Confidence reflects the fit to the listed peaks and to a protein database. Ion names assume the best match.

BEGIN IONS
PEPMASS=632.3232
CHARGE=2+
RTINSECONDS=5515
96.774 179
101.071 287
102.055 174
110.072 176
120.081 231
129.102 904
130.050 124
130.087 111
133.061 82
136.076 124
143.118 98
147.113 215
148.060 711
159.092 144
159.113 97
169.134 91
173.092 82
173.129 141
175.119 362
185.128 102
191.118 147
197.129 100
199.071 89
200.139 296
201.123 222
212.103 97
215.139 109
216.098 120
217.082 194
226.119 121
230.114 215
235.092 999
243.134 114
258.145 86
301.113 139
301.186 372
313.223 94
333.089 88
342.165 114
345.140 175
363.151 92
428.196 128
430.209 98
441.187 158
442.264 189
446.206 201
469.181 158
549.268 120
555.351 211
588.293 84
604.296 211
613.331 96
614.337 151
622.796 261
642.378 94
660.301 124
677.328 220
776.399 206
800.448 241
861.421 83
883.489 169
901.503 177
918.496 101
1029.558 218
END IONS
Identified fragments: 148.060 -> y1 +E; 235.092 -> y2 +S; 363.151 -> y3 +Q; 200.139 -> b2 +AK; 313.223 -> b3 +I; 442.264 -> b4 +E; 555.351 -> b5 +L; 642.378 -> b6 +S; 800.448 -> b8 +SA; 901.503 -> b9 +T; 1029.558 -> b10 +Q; 130.050 -> y1-H2O; 217.082 -> y2-H2O; 345.140 -> y3-H2O; 588.293 -> y11-NH3(2+); 883.489 -> b9-H2O; 101.071 -> Imm-Q; 102.055 -> Imm-E
Putative peptide: AKIELSSATQSE 0.99
Formula: C52H90N14O22
Explained intensity: 37%
Cleavage: one end was not made by the enzyme
Order not shown by the fragments: A1-K2, S7-A8

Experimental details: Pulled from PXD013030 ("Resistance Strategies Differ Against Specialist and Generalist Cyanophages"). Conditions of this sample: organism: Synechococcus; treatment: cyanophage infection. The digestion used trypsin. Data were collected with HCD fragmentation on Q Exactive.